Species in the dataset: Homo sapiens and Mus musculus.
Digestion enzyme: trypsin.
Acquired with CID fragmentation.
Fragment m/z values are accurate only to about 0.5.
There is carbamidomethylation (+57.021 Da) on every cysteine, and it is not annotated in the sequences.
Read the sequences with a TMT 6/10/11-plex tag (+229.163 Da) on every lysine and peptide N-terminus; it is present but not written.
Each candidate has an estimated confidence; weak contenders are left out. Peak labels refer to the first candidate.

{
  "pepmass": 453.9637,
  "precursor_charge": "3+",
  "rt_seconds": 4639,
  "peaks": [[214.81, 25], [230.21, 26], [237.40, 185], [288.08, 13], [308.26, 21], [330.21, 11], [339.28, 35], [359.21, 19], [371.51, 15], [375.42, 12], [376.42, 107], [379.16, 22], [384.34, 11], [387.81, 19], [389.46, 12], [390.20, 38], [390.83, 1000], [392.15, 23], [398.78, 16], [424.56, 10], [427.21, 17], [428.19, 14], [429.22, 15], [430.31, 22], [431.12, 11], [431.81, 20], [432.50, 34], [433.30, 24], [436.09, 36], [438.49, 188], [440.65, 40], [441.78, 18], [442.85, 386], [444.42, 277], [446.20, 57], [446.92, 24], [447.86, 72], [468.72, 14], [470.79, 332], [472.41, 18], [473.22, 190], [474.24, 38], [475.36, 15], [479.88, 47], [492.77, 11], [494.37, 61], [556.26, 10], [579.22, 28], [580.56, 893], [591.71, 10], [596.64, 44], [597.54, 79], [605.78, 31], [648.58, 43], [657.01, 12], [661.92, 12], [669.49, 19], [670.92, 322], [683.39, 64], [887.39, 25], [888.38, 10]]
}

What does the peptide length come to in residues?
Its length is 9 residues.

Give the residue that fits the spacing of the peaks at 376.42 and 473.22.
Gap: 96.80 | Match: proline (P) | Residue mass: 97.05

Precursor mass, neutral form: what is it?
Applying (m/z − 1.00728) × 3 yields 1358.869 Da.

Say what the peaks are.
y5²⁺ = 390.83, b4 = 580.56, b7²⁺ = 444.42, y2 = 473.22, y2²⁺ = 237.40, y1 = 376.42, y4 = 683.39, y2 isotope = 474.24, b5²⁺ = 339.28

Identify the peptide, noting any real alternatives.
GPPVPPLPK
Conf.: 0.99

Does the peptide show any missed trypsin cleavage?
The peptide contains none.

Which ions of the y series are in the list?
y1, y2, y4 and y5.

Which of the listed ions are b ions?
b4, b5 and b7.